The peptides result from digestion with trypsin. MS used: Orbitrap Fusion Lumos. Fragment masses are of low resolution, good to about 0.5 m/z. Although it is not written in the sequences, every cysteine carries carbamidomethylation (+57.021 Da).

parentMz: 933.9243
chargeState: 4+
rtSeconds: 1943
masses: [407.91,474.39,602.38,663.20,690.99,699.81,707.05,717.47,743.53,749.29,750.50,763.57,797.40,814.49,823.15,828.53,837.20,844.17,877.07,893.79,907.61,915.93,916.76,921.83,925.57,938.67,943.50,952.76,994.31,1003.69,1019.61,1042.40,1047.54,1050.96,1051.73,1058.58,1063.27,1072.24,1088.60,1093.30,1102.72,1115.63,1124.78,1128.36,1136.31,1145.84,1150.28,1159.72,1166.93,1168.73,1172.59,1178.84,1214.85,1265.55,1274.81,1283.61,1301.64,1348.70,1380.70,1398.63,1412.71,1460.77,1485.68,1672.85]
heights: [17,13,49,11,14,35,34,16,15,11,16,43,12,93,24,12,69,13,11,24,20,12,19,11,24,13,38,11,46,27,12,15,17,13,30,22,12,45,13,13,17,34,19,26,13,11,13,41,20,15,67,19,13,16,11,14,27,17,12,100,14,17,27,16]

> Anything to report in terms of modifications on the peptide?
The answer is yes: oxidation on M19.

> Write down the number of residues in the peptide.
A total of 34 residues.

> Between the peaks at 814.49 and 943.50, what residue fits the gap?
Difference 129.01, in line with glutamate (E) (residue mass 129.04).

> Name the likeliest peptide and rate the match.
NVTHNSSGHILHDLFWQNM[Oxidation]SPEGGDEPDGALADR 99%

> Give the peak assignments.
407.91 [y8^2], 474.39 [y4], 602.38 [y6], 663.20 [b17^3], 699.81 [y14^2], 707.05 [b13^2], 717.47 [y7], 743.53 [y15^2], 763.57 [b14^2], 797.40 [b8], 814.49 [y8], 837.20 [b15^2], 943.50 [y9], 994.31 [b17^2], 1019.61 [a10], 1047.54 [b10], 1058.58 [y10], 1115.63 [y11], 1124.78 [b19^2], 1172.59 [y12], 1283.61 [y13-18], 1301.64 [y13], 1380.70 [y14-18], 1398.63 [y14], 1412.71 [b13], 1485.68 [y15], 1672.85 [b15]

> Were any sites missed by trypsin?
Missed sites: 0.